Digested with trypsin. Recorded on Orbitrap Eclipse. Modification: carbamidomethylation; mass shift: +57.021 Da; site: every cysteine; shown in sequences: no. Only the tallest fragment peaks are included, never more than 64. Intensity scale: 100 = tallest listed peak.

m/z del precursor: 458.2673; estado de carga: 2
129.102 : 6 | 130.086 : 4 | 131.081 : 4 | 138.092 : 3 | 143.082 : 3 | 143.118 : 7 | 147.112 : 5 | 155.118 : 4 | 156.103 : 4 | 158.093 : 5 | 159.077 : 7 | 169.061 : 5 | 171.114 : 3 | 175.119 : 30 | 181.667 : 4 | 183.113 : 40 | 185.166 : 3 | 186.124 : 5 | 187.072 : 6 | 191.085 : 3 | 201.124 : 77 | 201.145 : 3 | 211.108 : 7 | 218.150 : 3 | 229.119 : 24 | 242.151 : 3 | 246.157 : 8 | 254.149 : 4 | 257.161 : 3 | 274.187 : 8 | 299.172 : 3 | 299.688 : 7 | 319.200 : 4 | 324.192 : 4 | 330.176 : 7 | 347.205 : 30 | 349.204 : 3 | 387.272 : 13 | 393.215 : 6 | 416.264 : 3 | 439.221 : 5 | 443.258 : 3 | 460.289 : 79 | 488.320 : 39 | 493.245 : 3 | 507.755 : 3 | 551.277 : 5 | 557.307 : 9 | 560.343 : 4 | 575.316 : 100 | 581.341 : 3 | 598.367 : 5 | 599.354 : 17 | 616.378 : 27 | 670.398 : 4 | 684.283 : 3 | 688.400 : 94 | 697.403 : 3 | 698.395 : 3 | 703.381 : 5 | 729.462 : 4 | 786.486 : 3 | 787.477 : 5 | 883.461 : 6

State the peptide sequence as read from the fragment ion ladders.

Converting the precursor at m/z 458.2673 (2+) to neutral mass gives 914.520 Da.

Take water plus a proton (19.018) as the start and read the y series from the C-terminus:
y1 175.119: +156.101 = R
y2 274.187: +99.068 = V
y3 387.272: +113.085 = L/I
y4 488.320: +101.048 = T
y5 616.378: +128.058 = Q
y6 729.462: +113.084 = L/I
y7 786.486: +57.024 = G
From the final y ion to the whole peptide (MH+): 129.04 = E

Matched to EGLQTLVR, 914.519 Da calc. The masses do not tell L from I, so that choice is not read from the ladders.

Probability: 99%
Fragment assignments: y4 = 488.320 | y1 = 175.119 | y5 = 616.378 | y5-NH3 = 599.354 | y3 = 387.272 | y2 = 274.187 | a2 = 159.077 | y5-H2O++ = 299.688 | b2 = 187.072 | y5-H2O = 598.367 | b2-H2O = 169.061 | y1-NH3 = 158.093 | y6 = 729.462 | int GLQ = 299.172 | y2-NH3 = 257.161 | y7 = 786.486
Probable second peptide in the scan: TGLSMGEHAAVTAK [z=3] - y1 = 147.112 | y2 = 218.150 | y3 = 319.200 | y6 = 560.343 | y7 = 697.403 | y9 = 883.461